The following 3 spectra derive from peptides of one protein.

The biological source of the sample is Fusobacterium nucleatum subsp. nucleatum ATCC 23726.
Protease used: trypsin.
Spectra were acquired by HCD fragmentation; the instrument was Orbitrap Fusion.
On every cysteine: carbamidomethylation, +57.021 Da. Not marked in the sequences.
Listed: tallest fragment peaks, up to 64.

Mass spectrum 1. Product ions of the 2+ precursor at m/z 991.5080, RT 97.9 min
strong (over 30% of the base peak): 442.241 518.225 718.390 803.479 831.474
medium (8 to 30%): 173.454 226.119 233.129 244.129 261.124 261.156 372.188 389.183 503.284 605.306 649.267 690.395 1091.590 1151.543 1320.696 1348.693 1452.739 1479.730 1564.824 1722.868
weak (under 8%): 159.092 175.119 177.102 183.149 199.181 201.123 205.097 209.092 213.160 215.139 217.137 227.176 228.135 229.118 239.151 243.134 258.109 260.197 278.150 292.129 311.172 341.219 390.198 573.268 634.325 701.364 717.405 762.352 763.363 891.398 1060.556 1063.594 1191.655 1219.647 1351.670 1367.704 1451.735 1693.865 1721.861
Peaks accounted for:
- 261.156: y(2) +NK
- 390.198: y(3) +E
- 503.284: y(4) +L
- 634.325: y(5) +M
- 763.363: y(6) +E
- 1151.543: y(9) +PYQ
- 442.241: b(4)
- 605.306: b(5) +Y
- 718.390: b(6) +L
- 831.474: b(7) +I
- 1091.590: b(9) +PY
- 1219.647: b(10) +Q
- 1348.693: b(11) +E
- 1479.730: b(12) +M
- 1721.861: b(14) +LE
- 244.129: y(2)-NH3
- 372.188: y(3)-H2O
- 239.151: b(2)-NH3
- 701.364: b(6)-NH3
- 690.395: a(6)
- 803.479: a(7)
- 1063.594: a(9)
- 1191.655: a(10)
- 1320.696: a(11)
- 1451.735: a(12)
- 1693.865: a(14)
- 199.181: internal-LI-CO
- 215.139: internal-LE-CO
- 227.176: internal-LI
- 233.129: internal-PY-CO
- 243.134: internal-LE
- 258.109: internal-QE
- 261.124: internal-PY
- 292.129: internal-YQ
- 389.183: internal-PYQ
- 518.225: internal-PYQE
- 649.267: internal-PYQEM
- 762.352: internal-PYQEML
- 1452.739: a(12) isotope
- 1722.868: b(14) isotope
Proposed sequence: VRADYLIPYQEMLENK - firm, 99%

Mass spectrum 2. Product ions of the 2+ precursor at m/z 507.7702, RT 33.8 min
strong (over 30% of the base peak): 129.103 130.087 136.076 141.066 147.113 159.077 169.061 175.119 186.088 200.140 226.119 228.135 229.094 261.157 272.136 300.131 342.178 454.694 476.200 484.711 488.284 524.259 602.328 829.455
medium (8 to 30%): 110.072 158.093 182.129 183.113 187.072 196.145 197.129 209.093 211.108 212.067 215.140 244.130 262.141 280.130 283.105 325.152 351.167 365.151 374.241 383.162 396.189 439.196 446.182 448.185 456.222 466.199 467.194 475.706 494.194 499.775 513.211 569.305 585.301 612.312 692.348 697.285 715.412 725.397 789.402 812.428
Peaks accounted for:
- 147.113: y(1) +K
- 261.157: y(2) +N
- 374.241: y(3) +L
- 488.284: y(4) +N
- 602.328: y(5) +N
- 715.412: y(6) +L
- 829.455: y(7) +N
- 186.088: b(2) +AN
- 300.131: b(3) +N
- 129.103: y(1)-H2O
- 130.087: y(1)-NH3
- 244.130: y(2)-NH3
- 585.301: y(5)-NH3
- 812.428: y(7)-NH3
- 169.061: b(2)-NH3
- 283.105: b(3)-NH3
- 396.189: b(4)-NH3
- 158.093: a(2)
- 272.136: a(3)
- 342.178: internal-NNL
- 456.222: internal-NNLN
Proposed sequence: ANNLNNLNK - firm, 99%

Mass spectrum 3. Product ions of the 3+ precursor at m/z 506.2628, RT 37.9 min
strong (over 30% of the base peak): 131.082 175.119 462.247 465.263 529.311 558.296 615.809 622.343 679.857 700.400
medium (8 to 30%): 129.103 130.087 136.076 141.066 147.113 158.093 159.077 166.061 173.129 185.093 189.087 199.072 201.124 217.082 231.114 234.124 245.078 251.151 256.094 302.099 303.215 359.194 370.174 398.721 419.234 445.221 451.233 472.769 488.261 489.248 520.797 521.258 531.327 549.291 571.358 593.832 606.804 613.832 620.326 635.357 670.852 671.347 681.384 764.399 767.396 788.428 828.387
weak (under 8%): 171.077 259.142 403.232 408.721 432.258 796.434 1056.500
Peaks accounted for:
- 147.113: y(1) +K
- 303.215: y(2) +R
- 432.258: y(3) +E
- 531.327: y(4) +V
- 788.428: y(6) +QE
- 472.769: y(7)++ +R
- 529.311: y(8)++ +I
- 593.832: y(9)++ +E
- 622.343: y(10)++ +G
- 679.857: y(11)++ +D
- 159.077: b(2) +GT
- 129.103: y(1)-H2O
- 130.087: y(1)-NH3
- 520.797: y(8)-NH3++
- 613.832: y(10)-NH3++
- 670.852: y(11)-H2O++
- 671.347: y(11)-NH3++
- 141.066: b(2)-H2O
- 256.094: b(3)-H2O
- 131.082: a(2)
- 302.099: internal-DGE
Proposed sequence: GTDGEIRQEVERK - firm, 99%

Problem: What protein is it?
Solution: site-specific DNA-methyltransferase (adenine-specific) (HMPREF0397_1331, D5RDP6).

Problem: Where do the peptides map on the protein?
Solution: ANNLNNLNK (399-407), GTDGEIRQEVERK (1005-1017), VRADYLIPYQEMLENK (1128-1143).

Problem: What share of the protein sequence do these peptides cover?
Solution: Sequence coverage: 38/1215 residues, 3%.